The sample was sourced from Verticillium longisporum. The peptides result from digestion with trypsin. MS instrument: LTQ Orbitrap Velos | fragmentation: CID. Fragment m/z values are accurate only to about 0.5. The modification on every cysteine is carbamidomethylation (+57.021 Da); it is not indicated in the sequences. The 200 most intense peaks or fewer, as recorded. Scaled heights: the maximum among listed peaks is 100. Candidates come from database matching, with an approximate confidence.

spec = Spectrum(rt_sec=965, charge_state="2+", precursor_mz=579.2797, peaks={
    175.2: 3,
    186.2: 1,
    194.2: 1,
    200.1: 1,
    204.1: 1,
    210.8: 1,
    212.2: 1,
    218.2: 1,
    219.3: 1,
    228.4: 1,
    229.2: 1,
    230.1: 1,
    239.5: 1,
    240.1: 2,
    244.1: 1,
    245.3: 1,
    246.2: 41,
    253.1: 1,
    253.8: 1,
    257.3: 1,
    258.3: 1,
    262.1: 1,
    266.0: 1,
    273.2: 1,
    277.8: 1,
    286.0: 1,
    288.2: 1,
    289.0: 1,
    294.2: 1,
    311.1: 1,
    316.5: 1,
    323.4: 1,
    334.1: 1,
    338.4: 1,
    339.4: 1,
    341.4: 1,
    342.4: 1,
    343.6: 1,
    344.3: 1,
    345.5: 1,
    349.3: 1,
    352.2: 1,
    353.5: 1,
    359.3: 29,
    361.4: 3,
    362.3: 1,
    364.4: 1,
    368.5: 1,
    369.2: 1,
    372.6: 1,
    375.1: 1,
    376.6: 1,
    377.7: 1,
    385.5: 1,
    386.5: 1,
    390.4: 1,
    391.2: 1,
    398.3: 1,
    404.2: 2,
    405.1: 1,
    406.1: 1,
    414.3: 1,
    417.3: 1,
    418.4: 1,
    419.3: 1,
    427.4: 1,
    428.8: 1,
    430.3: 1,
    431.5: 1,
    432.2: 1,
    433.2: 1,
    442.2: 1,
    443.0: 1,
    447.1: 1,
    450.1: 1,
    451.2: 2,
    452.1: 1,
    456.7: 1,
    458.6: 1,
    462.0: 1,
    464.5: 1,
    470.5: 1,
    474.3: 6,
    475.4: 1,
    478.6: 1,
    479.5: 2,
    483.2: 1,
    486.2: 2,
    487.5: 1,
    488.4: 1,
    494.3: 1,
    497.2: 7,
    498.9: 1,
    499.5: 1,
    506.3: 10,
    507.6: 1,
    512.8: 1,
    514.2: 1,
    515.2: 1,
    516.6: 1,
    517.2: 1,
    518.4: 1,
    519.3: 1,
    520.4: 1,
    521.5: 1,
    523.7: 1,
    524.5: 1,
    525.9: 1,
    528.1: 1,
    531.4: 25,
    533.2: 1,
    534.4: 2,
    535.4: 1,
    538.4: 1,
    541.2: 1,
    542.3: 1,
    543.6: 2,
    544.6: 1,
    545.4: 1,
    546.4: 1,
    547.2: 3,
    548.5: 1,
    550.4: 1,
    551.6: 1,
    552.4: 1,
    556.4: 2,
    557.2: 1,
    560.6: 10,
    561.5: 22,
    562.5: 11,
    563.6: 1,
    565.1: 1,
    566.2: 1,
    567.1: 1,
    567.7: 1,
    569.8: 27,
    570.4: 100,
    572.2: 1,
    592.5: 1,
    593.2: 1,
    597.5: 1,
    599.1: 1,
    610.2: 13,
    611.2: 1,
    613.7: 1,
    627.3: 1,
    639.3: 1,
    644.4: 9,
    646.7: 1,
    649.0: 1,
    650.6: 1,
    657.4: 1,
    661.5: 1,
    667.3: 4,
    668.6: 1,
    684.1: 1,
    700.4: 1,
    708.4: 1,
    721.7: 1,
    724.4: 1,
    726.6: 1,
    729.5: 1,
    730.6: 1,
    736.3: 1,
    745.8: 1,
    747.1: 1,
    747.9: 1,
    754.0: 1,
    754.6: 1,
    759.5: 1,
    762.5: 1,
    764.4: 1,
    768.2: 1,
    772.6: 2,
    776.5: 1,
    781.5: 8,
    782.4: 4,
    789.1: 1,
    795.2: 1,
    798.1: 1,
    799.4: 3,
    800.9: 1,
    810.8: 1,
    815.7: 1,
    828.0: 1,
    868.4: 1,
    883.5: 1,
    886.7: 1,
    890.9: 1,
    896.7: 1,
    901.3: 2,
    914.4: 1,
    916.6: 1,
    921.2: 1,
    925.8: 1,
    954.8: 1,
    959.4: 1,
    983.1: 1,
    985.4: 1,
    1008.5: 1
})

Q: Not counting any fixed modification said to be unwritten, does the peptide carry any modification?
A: No, none to report.

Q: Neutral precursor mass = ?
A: 1156.545 Da, the result of (m/z minus 1.00728) times 2.

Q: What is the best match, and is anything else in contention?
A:
1) QQEQLGDPSR, 99%

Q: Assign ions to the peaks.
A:
m/z 175.2: y1
m/z 359.3: y3
m/z 474.3: y4
m/z 531.4: y5
m/z 644.4: y6
m/z 772.6: y7
m/z 799.4: b7
m/z 506.3: y9-H2O 2+
m/z 497.2: b4-NH3
m/z 610.2: b5-NH3
m/z 667.3: b6-NH3
m/z 781.5: b7-H2O
m/z 570.4: precursor-H2O 2+
m/z 475.4: y4 iso1
m/z 611.2: b5-NH3 iso1

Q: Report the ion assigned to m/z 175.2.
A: m/z 175.2, ion y1, the last residue (R), charge 1+.